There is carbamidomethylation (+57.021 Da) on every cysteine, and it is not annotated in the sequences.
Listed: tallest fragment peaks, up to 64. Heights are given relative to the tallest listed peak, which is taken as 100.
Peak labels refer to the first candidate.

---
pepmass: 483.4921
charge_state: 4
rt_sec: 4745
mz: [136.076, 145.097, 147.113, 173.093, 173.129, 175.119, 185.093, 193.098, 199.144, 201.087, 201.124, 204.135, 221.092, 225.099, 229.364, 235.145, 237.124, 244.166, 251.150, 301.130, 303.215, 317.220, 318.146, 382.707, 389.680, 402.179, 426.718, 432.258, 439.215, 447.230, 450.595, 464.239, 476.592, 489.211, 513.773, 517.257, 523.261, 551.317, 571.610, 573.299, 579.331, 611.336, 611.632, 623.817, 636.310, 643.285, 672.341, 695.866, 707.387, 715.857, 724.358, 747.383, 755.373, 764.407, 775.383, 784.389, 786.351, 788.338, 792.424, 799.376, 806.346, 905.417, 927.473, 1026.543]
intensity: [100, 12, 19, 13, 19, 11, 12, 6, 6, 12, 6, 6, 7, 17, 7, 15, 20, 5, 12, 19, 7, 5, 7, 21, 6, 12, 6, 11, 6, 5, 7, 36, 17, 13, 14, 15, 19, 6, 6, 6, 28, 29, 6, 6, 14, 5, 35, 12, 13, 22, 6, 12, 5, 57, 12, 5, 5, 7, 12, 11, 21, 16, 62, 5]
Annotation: y1 = 147.113, y2 = 303.215, y3 = 432.258, y4 = 579.331, y5 = 707.387, y6 = 764.407, y6^2+ = 382.707, y7 = 927.473, y7^2+ = 464.239, y8 = 1026.543, y8^2+ = 513.773, y10^2+ = 623.817, y11^2+ = 672.341, y12^2+ = 715.857, y13^2+ = 784.389, y13^3+ = 523.261, b2 = 201.124, b8 = 905.417, y6-17 = 747.383, y13-18^2+ = 775.383, a2 = 173.129, internal SP = 185.093, internal GY-28 = 193.098, internal GY = 221.092, internal HS = 225.099, internal YH = 301.130, internal PGY = 318.146, internal TYH = 402.179, internal TYHS = 489.211, immonium Y = 136.076
Assignment: VTYHSPGYVYGQFERK
ID confidence: very high, 99%
Chemical formula: C90H127N23O25 | Theoretical neutral mass: 1929.9373 Da | Precursor error: +1.0 ppm | Share of listed intensity explained: 65% | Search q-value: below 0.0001 | Measured neutral mass: 1929.939 Da | Residues whose order the peaks leave open: V1-T2, G7-Y8

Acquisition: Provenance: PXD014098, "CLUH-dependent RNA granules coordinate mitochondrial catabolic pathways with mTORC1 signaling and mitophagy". Source species: Mus musculus. Conditions of this sample: material: primary hepatocytes; genotype: liver-specific Cluh knockout. Protease used: trypsin. Acquisition details: instrument Q Exactive, fragmentation HCD.